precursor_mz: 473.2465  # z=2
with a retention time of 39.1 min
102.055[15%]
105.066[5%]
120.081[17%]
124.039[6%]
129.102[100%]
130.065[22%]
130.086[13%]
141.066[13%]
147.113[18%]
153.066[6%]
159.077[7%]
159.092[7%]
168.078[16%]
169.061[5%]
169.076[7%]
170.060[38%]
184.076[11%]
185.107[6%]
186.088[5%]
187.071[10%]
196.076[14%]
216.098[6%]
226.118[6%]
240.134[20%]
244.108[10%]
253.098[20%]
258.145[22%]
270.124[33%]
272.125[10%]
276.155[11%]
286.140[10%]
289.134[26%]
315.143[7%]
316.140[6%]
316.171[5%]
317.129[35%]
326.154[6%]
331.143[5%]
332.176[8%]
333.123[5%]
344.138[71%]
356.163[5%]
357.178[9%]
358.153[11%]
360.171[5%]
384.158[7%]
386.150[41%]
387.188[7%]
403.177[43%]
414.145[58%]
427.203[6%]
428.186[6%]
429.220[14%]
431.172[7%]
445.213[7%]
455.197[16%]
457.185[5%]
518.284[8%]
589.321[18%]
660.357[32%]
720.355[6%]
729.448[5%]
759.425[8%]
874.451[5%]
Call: ADVAALEEK
ID confidence: very high, 99%
Chemical formula: C40H68N10O16; Intensity explained: 31%; Cleavages seen: 7 of 8; From protein: Bifunctional protein FolD (folD, A0ABX6J2A6); Species: Blautia producta; Measured neutral mass: 944.478 Da; Stretches of unproven order: L6-E7
Ion assignments: 102.055 [imm. E], 129.102 [y1-H2O], 130.086 [y1-NH3], 147.113 [y1], 159.077 [a2], 169.061 [b2-H2O], 187.071 [b2], 258.145 [a3], 276.155 [y2], 286.140 [b3], 357.178 [b4], 387.188 [y3-H2O], 429.220 [y8-NH3²⁺], 518.284 [y4], 589.321 [y5], 660.357 [y6], 759.425 [y7], 874.451 [y8]

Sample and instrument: The material is from Blautia producta ATCC 27340 = DSM 2950. Conditions of this sample: strain: DSM 2950; genome: CP039126; material: cells; time: exponential phase; medium: YCFA; extract: low-molecular-weight fraction, basic depletion (ACN/TEAB). Digestion: trypsin. The technique used to fragment the peptides was HCD.